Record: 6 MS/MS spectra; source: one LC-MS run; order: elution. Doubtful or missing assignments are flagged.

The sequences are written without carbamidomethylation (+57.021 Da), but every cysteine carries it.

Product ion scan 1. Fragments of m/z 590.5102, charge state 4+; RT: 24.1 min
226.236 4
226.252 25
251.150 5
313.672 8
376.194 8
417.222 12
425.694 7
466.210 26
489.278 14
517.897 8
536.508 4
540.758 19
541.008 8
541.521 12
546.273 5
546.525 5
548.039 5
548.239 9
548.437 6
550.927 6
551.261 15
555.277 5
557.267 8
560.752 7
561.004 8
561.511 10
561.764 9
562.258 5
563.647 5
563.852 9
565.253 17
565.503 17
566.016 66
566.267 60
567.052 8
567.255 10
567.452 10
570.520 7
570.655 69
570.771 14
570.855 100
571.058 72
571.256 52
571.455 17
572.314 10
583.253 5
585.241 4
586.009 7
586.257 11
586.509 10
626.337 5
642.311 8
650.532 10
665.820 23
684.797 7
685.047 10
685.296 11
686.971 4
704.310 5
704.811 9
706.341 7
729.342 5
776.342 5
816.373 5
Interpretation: TRSS(ph)RPPS(ph)PASSTSSSHLSNR (long shot, 20%) or TRS(ph)SRPPS(ph)PASSTSSSHLSNR (long shot, 15%) or T(ph)RSSRPPS(ph)PASSTSSSHLSNR (long shot, 10%) or none of these (toss-up, 55%)
Measured neutral mass: 2358.012 Da
Ion assignments, taking the likeliest candidate: 313.672 = y5++, 376.194 = y3, 466.210 = b8-H3PO4++, 489.278 = y4, 566.016 = precursor-H3PO4++++, 566.267 = precursor-H3PO4++++ M+1, 586.009 = precursor-H2O++++, 586.257 = precursor-NH3++++, 586.509 = precursor-NH3++++ M+1, 626.337 = y5, 665.820 = y13++

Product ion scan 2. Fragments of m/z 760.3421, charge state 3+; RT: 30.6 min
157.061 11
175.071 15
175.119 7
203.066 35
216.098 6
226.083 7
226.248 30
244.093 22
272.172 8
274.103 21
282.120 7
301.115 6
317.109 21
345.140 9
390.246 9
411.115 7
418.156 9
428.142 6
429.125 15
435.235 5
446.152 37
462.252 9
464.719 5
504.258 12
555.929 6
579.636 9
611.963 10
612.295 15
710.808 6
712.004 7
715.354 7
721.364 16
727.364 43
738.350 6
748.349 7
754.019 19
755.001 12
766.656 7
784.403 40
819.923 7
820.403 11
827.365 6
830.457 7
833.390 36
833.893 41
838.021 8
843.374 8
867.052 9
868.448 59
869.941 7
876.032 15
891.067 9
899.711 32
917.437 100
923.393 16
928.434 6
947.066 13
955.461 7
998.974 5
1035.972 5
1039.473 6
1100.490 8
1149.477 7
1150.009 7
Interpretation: SDNEPAPQQQQQPTKS(ph)YPR (very likely, 90%) or SDNEPAPQQQQQPT(ph)KSYPR (long shot, 5%)
Chemical formula: C92H144N29O37P; Matched intensity: 53%; Bond coverage: 8 of 18; Measured neutral mass: 2278.004 Da
Ion assignments, taking the likeliest candidate: 175.071 = a2, 175.119 = y1, 203.066 = b2, 216.098 = int(NE-CO), 226.083 = int(NE-H2O), 244.093 = int(NE), 272.172 = y2, 317.109 = b3, 418.156 = a4, 428.142 = b4-H2O, 429.125 = b4-NH3, 435.235 = y3, 446.152 = b4, 464.719 = y7++, 504.258 = y4-H3PO4, 738.350 = int(PQQQQQ), 784.403 = y13-H3PO4++, 819.923 = y14-H3PO4++, 830.457 = y7-H3PO4, 833.390 = y13++, 833.893 = y13++ M+1, 868.448 = y15-H3PO4++, 917.437 = y15++, 928.434 = y7

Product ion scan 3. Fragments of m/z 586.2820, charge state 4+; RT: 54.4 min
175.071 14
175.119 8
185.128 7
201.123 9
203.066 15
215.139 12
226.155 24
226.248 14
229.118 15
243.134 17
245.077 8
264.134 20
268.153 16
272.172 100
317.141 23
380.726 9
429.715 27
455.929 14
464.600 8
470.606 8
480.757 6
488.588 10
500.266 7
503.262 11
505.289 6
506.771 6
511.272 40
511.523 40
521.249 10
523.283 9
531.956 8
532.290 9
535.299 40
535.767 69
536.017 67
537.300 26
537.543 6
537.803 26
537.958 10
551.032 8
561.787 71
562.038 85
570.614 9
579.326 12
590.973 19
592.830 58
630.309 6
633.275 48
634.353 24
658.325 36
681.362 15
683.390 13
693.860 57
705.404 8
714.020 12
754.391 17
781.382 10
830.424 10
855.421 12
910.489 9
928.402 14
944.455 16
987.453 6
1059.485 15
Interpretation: SDPPRLDAPRPTT(ph)PKPPS(ph)PR (likely, 75%) or SDPPRLDAPRPT(ph)TPKPPS(ph)PR (long shot, 15%)
Measured neutral mass: 2341.099 Da
Ion assignments, taking the likeliest candidate: 175.071 = a2, 175.119 = y1, 203.066 = b2, 268.153 = y5-H3PO4++, 272.172 = y2, 317.141 = y5++, 380.726 = y7-H3PO4++, 429.715 = y7++, 521.249 = y13+++, 535.299 = y5-H3PO4, 535.767 = y18++++, 536.017 = y18++++ M+1, 561.787 = precursor-H3PO4++++, 562.038 = precursor-H3PO4++++ M+1, 570.614 = b15+++, 579.326 = int(PPRLD), 633.275 = y5, 693.860 = b13-H3PO4++, 714.020 = y18+++, 781.382 = b7, 855.421 = b15++

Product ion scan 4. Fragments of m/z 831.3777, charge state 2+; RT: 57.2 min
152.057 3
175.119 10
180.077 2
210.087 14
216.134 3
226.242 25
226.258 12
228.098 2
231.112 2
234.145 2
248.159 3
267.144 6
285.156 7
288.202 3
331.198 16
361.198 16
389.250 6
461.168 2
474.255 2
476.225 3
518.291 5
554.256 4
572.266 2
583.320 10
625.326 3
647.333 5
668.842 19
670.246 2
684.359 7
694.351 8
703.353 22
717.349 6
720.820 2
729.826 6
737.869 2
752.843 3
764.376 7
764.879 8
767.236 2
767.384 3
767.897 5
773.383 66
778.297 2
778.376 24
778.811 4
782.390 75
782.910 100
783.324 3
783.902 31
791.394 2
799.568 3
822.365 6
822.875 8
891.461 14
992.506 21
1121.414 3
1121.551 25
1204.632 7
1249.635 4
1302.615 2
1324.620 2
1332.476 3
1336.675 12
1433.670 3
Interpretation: ASS(ph)SKETIMEETLR (very likely, 95%)
Chemical formula: C64H113N18O29PS; Matched intensity: 38%; Bond coverage: 11 of 13; Measured neutral mass: 1660.741 Da
Ion assignments: 175.119 = y1, 228.098 = b3-H3PO4, 288.202 = y2, 389.250 = y3, 518.291 = y4, 572.266 = b6-H3PO4, 625.326 = y10++, 647.333 = y5, 668.842 = y11++, 670.246 = b6, 703.353 = y12-H3PO4++, 778.376 = y6, 782.390 = precursor-H3PO4++, 822.365 = precursor-H2O++, 891.461 = y7, 992.506 = y8, 1121.551 = y9, 1249.635 = y10, 1336.675 = y11

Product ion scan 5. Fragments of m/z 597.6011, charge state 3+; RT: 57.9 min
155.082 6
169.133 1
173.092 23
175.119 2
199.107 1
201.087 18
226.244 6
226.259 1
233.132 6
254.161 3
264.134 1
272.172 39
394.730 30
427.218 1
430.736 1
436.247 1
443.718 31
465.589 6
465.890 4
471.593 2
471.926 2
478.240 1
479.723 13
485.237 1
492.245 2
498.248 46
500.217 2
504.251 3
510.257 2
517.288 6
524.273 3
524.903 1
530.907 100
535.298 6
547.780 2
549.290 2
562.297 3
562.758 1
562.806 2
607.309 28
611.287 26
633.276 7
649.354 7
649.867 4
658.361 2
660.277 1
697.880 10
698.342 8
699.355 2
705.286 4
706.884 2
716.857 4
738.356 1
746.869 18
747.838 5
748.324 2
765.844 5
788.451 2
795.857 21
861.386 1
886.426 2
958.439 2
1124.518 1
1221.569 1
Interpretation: AEPPTLDT(ph)PRPPS(ph)PR (very likely, 95%)
Chemical formula: C71H117N21O29P2; Matched intensity: 58%; Bond coverage: 5 of 14; Measured neutral mass: 1789.781 Da
Ion assignments: 173.092 = a2, 175.119 = y1, 201.087 = b2, 254.161 = y2-H2O, 272.172 = y2, 394.730 = y7-H3PO4++, 427.218 = int(PTLD), 443.718 = y7++, 485.237 = y8-H3PO4++, 524.273 = int(PPTLD), 530.907 = y13+++, 535.298 = y5-H3PO4, 633.276 = y5, 698.342 = y12-H3PO4++, 705.286 = int(PPTLDT(ph)), 746.869 = y13-H3PO4++, 788.451 = y7-H3PO4, 795.857 = y13++, 886.426 = y7

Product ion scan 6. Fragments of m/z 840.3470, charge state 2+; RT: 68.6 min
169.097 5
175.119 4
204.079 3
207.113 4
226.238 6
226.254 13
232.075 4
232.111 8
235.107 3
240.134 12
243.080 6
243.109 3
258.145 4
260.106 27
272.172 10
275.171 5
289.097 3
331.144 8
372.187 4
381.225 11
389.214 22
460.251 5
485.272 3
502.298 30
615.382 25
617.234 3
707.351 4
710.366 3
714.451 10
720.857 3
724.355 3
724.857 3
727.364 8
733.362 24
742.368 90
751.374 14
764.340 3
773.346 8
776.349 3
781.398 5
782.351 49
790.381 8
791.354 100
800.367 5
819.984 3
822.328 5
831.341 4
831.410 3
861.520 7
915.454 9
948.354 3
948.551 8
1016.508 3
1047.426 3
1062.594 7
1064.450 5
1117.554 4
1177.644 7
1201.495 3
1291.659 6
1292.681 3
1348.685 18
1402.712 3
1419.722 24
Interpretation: (pyro)-QLRPS(ph)FSSSS(ph)STPR (long shot, 25%) or (pyro)-QLRPS(ph)FSSS(ph)SSTPR (long shot, 20%) or (pyro)-QLRPS(ph)FSS(ph)SSSTPR (long shot, 20%) or (pyro)-QLRPSFS(ph)SSS(ph)STPR (long shot, 5%) or none of these (long shot, 30%)
Measured neutral mass: 1678.679 Da
Ion assignments, taking the likeliest candidate: 175.119 = y1, 207.113 = b2-H2O, 272.172 = y2, 381.225 = b3, 460.251 = y4, 781.398 = b7-H3PO4, 790.381 = y8-H3PO4, 791.354 = precursor-H3PO4++, 831.341 = precursor-H2O++, 1201.495 = y11-H3PO4
Further peaks fit a co-eluting peptide: VCAGNDNSFVILNQK (2+), giving 260.106 = b2, 275.171 = y2, 331.144 = b3, 389.214 = y3, 502.298 = y4, 615.382 = y5, 617.234 = b6, 714.451 = y6, 861.520 = y7, 948.551 = y8, 1062.594 = y9, 1064.450 = b10, 1291.659 = y11, 1348.685 = y12, 1419.722 = y13

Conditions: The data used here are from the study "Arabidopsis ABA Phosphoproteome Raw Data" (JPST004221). The material is from Arabidopsis thaliana. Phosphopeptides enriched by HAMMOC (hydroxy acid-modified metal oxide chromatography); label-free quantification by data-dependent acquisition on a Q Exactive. Experimental condition: strain: Col-0; genotype: wild type; material: root; treatment: abscisic acid (ABA); dose: 50 µM; time: 0 min; extract: phosphopeptide enrichment (HAMMOC). Proteolysis: trypsin. The peptide ions were fragmented by HCD; the mass spectrometer was Q Exactive.